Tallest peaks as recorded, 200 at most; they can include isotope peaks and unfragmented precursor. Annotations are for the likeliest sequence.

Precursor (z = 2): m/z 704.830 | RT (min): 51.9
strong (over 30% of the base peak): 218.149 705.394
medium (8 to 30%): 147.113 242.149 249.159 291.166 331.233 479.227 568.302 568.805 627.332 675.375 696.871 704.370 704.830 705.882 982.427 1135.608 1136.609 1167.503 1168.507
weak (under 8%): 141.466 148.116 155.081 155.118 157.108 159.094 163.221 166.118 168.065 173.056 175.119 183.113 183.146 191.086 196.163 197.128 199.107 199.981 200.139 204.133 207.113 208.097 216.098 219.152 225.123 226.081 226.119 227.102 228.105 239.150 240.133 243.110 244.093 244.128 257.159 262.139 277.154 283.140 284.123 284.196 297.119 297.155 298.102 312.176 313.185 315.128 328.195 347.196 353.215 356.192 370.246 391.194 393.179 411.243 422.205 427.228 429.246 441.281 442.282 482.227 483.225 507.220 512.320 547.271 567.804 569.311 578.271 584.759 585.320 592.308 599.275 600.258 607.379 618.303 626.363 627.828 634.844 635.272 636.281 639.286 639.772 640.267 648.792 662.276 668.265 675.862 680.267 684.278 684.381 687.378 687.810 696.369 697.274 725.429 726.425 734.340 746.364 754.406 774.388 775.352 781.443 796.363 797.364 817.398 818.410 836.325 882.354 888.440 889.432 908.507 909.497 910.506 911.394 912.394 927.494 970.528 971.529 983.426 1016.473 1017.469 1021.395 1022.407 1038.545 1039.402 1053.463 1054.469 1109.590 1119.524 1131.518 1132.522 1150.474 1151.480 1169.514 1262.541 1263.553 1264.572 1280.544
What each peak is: y1 (147.113), y1 iso1 (148.116), b2-NH3 (225.123), b2 (242.149), y2-H2O (244.128), y2 (262.139), int(PAN) (283.140), a3 (328.195), b3 (356.192), y3 (393.179), b4 (427.228), y4 (507.220), b6 (635.272), b6 iso1 (636.281), y12-H2O++ (639.286), y12-NH3++ (639.772), p++ (704.830), b7 (734.340), y7 (774.388), y8 (911.394), y8 iso1 (912.394), y9 (982.427), y9 iso1 (983.426), b10 (1016.473), b10 iso1 (1017.469), y10 (1053.463), y10 iso1 (1054.469), y11-NH3 (1150.474), y11-NH3 iso1 (1151.480), y11 (1167.503), y11 iso1 (1168.507), y11 iso2 (1169.514), b12 (1262.541), b12 iso1 (1263.553)
What it could be:
#1 LQNAADVPANMDK and a sodium ion in place of a proton (+21.982 Da), position not fixed by the fragments 0.90

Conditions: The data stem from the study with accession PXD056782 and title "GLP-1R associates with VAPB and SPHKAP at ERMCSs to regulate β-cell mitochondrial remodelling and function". Biological source: Rattus norvegicus. The enzyme used for digestion was trypsin. Instrument: Q Exactive (fragmentation by HCD).